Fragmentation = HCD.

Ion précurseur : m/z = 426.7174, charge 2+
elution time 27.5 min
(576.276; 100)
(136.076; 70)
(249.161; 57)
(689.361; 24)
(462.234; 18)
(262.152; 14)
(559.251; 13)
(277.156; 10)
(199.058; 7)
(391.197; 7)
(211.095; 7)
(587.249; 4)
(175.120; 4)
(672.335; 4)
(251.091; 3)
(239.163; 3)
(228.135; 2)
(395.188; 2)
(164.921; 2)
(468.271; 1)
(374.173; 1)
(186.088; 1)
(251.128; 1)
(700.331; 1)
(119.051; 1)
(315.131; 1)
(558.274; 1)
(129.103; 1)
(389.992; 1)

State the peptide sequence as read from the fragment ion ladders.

The precursor at m/z 426.7174, charge 2+, has a neutral mass of 851.420 Da.

The y series goes from the C-terminus, and its starting value is water plus a proton (19.018):
y1 175.120: +156.102 = R
y2 262.152: +87.032 = S
y? 576.276: +314.124 = a gap that could be Q + W
y? 689.361: +113.085 = L/I
From the final y ion to the full peptide (MH+): 163.07 = Y

b series read N-terminus first; origin at a proton (1.007):
b2 277.156: +276.149 = a gap that could be L/I + Y
b3 391.197: +114.041 = N
b4 462.234: +71.037 = A
Beyond the last b ion, up to the whole peptide (MH+, less water): 372.18 = an open gap

Across the two ladders, b 462.234 to the complement of y 262.152: 129.05 = E

YLNAESR is the matched peptide, and its calculated mass is 851.414 Da. Note that the steps do not separate L from I.

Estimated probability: 0.99
Fragment assignments: 175.120 -> y1+; 262.152 -> y2+; 576.276 -> y5+; 689.361 -> y6+; 277.156 -> b2+; 391.197 -> b3+; 462.234 -> b4+; 559.251 -> y5-NH3+; 672.335 -> y6-NH3+; 374.173 -> b3-NH3+; 249.161 -> a2+; 186.088 -> internal NA; 228.135 -> internal LN; 315.131 -> internal NAE; 136.076 -> immonium Y